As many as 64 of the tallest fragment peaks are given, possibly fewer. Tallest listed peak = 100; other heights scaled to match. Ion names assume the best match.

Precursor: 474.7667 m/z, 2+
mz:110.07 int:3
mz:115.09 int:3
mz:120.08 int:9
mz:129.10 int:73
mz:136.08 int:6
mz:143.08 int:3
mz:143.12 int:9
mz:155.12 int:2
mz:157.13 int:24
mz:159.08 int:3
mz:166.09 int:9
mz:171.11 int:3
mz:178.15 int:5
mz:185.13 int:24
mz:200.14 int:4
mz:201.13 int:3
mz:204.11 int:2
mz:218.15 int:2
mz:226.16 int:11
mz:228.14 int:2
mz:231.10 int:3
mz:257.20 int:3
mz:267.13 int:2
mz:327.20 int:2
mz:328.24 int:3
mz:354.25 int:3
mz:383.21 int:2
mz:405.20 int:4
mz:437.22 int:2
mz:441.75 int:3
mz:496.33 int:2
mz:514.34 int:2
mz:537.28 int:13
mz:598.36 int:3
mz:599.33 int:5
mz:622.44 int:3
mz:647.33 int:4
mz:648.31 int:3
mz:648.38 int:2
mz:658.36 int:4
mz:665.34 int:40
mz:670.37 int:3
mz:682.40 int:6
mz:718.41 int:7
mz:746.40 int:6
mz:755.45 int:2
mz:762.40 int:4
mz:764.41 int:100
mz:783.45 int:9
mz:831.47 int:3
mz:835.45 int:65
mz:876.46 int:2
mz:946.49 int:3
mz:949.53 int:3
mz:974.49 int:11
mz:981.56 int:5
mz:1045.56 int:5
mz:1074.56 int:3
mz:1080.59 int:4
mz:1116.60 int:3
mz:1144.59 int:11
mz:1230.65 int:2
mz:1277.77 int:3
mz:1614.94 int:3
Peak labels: 166.09 y1 +F, 267.13 y2 +T, 537.28 y5 +RGG, 665.34 y6 +Q, 764.41 y7 +V, 835.45 y8 +A, 185.13 b2 +LA, 682.40 b7, 783.45 b8 +T, 647.33 y6-H2O, 648.31 y6-NH3, 746.40 y7-H2O, 157.13 a2, 755.45 a8, 143.12 int. AV-CO, 159.08 int. GT, 171.11 int. AV, 200.14 int. VQ-CO, 228.14 int. VQ, 120.08 imm. F
Candidates, best first:
* LAVQRGGTF | very high
Modifications: none
Calculated monoisotopic mass: 947.5189 Da
Error: -0.0 ppm
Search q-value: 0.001
Protein: E3 ubiquitin-protein ligase HUWE1 (HUWE1, Q7Z6Z7)
Location: 3145-3153
Species: Homo sapiens
Measured neutral mass: 947.519 Da
Residues the ladder does not order: R5-G7

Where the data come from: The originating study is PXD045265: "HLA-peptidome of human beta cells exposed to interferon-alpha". Taxonomy: Homo sapiens. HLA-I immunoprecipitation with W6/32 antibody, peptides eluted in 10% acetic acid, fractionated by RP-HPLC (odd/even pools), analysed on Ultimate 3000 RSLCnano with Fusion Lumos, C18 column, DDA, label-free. Recorded for this sample: strain: ECN90 beta-cell line; material: pancreatic beta cells; treatment: interferon-alpha; fraction: odd HPLC fractions pool. Protease digestion: not performed.